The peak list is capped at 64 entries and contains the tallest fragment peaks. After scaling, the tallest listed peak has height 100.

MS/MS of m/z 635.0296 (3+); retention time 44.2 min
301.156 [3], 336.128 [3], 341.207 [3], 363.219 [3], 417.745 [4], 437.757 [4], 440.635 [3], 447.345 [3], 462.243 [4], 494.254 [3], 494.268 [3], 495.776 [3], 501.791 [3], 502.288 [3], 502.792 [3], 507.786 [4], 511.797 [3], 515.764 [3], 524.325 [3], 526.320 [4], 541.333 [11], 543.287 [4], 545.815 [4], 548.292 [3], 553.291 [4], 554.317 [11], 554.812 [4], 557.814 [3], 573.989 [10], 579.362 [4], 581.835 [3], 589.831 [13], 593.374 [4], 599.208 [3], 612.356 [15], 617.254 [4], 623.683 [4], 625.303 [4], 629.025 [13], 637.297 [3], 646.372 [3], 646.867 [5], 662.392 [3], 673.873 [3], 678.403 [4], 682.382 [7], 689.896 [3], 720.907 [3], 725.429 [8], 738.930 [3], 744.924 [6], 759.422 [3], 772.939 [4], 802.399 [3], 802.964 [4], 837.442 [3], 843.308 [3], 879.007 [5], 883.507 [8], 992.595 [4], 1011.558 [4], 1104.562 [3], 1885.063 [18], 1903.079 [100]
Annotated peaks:
y6^2	363.219
b8-H2O^2	437.757
b9-H2O^2	501.791
b9-NH3^2	502.288
b9-NH3^2 iso1	502.792
b5	541.333
y10-NH3^2	548.292
b10^2	554.317
b11^2	589.831
y5	612.356
parent-H2O^3	629.025
b12^2	646.372
b6	678.403
b13^2	689.896
y6	725.429
y8	883.507
y9	1011.558
parent	1903.079
Peptide candidates:
  AIDKLHLTQSALSHQLK	99%
Molecular formula: C84H143N25O25
Error: -0.9 ppm
Intensity explained: 53%
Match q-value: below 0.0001
Residues whose order the peaks leave open: A1-L5, L7-T8, H14-K17

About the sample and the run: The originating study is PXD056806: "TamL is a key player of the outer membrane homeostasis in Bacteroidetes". organism=Flavobacterium johnsoniae. The sample: medium: CYE medium. Digest: trypsin. Tandem mass spectra were obtained on timsTOF Pro.